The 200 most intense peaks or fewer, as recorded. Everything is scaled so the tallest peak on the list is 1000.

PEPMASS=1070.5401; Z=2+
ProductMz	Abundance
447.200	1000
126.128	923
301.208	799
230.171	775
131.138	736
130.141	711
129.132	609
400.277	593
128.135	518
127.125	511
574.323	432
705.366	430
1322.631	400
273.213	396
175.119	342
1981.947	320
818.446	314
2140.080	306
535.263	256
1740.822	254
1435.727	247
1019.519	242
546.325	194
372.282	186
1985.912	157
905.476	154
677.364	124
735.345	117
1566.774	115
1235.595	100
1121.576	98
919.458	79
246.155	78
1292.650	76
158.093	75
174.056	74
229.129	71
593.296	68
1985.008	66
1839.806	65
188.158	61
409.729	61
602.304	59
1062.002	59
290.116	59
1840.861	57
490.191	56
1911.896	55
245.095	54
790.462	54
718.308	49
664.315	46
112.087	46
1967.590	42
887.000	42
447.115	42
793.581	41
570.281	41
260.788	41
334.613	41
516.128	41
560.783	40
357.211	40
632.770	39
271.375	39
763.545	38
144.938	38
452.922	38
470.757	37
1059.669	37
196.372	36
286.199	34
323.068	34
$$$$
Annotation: 112.087 = imm R-NH3, 126.128 = reporter, 127.125 = reporter, 128.135 = reporter, 129.132 = reporter, 130.141 = reporter, 131.138 = reporter, 158.093 = y1-NH3, 175.119 = y1, 229.129 = y2-NH3, 230.171 = tag ion, 246.155 = y2, 273.213 = a1, 290.116 = internal AW[Dioxidation], 301.208 = b1, 372.282 = a2, 400.277 = b2, 447.200 = y3-NH3, 490.191 = internal AEAW[Dioxidation], 535.263 = y4, 546.325 = a3, 574.323 = b3, 664.315 = y5, 677.364 = a4, 705.366 = b4, 718.308 = y6-NH3, 735.345 = y6, 818.446 = b5, 905.476 = b6, 919.458 = y8, 1019.519 = b7, 1121.576 = y10, 1235.595 = y11, 1292.650 = b10, 1322.631 = y12, 1435.727 = y13, 1566.774 = y14, 1740.822 = y15, 2140.080 = parent
Peptide call: [TMT6plex]-AVC[Propionamide]MLSNTTAIAEAW[Dioxidation]AR
Assignment confidence: 90%
Chemical formula: C88[13C]4H151N24[15N]O29S2 | Monoisotopic mass: 2139.0656 Da | Precursor mass error: +0.0 ppm | Share of listed intensity explained: 86% | Bond coverage: 14 of 16 | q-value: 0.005 | Precursor neutral mass: 2139.066 Da

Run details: Sample source (organism): Mus musculus. Sample conditions: material: brain myelin; mixed conditions: wild type and FA2H knockout at 6, 13 and 17 months. The digest was prepared with trypsin. Acquisition instrument: LTQ Orbitrap Velos. The peak lists were processed by MaxQuant, which moves fragments of known charge to their 1+ m/z.